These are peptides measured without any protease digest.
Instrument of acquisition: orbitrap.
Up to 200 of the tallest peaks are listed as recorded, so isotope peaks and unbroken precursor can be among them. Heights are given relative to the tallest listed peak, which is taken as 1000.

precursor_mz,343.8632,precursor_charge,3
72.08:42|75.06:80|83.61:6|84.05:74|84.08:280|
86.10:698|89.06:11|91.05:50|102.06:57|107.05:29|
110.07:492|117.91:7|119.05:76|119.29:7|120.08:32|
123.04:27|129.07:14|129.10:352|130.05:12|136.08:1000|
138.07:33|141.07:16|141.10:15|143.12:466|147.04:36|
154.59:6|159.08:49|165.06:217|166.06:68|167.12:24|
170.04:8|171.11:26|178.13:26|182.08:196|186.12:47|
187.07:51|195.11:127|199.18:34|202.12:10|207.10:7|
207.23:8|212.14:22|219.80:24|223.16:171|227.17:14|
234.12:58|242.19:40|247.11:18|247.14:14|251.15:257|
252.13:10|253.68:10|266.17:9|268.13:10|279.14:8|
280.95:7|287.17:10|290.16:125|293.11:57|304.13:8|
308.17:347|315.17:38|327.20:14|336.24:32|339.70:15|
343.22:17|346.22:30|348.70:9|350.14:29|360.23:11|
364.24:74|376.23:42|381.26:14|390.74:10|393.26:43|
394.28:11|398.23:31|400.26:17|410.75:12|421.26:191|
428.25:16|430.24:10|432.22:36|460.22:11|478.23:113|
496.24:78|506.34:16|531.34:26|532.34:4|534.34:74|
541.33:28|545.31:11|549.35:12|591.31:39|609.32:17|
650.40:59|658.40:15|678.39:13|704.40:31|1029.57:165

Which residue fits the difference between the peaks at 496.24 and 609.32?
gap=113.08; residue=leucine or isoleucine (L/I); residue mass=113.08

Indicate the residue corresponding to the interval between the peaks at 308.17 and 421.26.
Taking the difference yields 113.09, in agreement with leucine or isoleucine (L/I), residue mass 113.08.

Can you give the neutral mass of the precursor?
1028.568 Da, from (m/z − 1.00728) × 3.

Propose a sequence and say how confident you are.
GIHIIKGEY - 99%

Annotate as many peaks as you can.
{"84.05": "imm E-H2O", "84.08": "imm K-NH3", "86.10": "imm L/I", "102.06": "imm E", "110.07": "imm H", "136.08": "imm Y", "143.12": "a2", "154.59": "b3²⁺", "159.08": "internal GE-CO", "171.11": "b2", "182.08": "y1", "186.12": "internal KG", "187.07": "internal GE", "199.18": "internal II-CO", "223.16": "internal IH-CO", "227.17": "internal II", "242.19": "internal IK", "251.15": "internal IH", "290.16": "b3-H2O", "293.11": "y2-H2O", "308.17": "b3", "315.17": "internal KGE", "350.14": "y3-H2O", "360.23": "b7²⁺", "364.24": "internal IHI", "393.26": "a4", "421.26": "b4", "428.25": "internal IKGE", "430.24": "y7²⁺", "478.23": "y4-H2O", "496.24": "y4", "506.34": "a5", "534.34": "b5", "591.31": "y5-H2O", "609.32": "y5", "704.40": "y6-H2O", "1029.57": "parent"}

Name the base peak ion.
The signal at m/z 136.08 is annotated imm Y: the immonium ion of tyrosine.